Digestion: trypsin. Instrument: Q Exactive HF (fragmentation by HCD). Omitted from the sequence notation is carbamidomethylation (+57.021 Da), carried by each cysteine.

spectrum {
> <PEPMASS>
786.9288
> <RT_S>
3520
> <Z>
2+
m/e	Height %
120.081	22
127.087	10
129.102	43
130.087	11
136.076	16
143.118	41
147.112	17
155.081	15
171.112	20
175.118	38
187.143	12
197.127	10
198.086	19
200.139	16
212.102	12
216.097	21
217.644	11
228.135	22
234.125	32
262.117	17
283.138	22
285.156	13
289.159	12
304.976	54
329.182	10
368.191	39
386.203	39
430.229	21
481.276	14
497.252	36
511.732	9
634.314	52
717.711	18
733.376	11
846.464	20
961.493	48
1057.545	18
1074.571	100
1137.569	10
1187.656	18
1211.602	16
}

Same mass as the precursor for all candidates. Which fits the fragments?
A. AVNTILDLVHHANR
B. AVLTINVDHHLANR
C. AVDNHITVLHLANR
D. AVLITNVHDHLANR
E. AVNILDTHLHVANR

Candidate A.

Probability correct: 0.99
What each peak is: a2 at 143.118, b2 at 171.112, y1 at 175.118, int NT-H2O at 198.086, int NT at 216.097, b3 at 285.156, y2 at 289.159, int NTI at 329.182, b4-H2O at 368.191, b4 at 386.203, b5-H2O at 481.276, y4 at 497.252, y5 at 634.314, y6 at 733.376, y7 at 846.464, y8 at 961.493, y9-NH3 at 1057.545, y9 at 1074.571, y10 at 1187.656